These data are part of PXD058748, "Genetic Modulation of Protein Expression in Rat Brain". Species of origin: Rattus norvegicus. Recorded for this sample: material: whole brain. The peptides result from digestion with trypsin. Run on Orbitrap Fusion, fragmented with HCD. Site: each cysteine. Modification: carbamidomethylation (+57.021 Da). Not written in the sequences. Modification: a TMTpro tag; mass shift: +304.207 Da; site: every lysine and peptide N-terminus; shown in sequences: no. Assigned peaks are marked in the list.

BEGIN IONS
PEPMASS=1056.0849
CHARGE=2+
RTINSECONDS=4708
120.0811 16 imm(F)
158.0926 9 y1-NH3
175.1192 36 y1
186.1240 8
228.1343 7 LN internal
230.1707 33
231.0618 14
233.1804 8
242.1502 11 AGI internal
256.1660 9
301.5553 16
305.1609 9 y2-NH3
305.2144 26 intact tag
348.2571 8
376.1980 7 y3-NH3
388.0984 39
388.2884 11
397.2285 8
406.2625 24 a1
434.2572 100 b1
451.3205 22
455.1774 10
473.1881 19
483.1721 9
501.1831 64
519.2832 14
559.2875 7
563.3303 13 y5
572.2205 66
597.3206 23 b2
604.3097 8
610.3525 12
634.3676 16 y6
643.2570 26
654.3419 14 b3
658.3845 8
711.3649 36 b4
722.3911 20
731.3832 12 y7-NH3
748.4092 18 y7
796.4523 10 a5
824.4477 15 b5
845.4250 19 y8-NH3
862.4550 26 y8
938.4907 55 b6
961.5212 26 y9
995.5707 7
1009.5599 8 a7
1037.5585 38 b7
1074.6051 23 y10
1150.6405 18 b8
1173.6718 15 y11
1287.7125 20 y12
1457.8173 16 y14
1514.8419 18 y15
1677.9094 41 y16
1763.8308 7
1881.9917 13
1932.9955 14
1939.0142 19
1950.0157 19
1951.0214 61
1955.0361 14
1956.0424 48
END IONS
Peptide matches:
1. EYGGLNVLVNNAGIAFR	confident, 99%
Bonds covered: 13 of 16
Protein: Carbonyl reductase [NADPH] 3 (Cbr3, B2GV72)
Measured neutral mass: 2110.155 Da
Residues the ladder does not order: G13-F16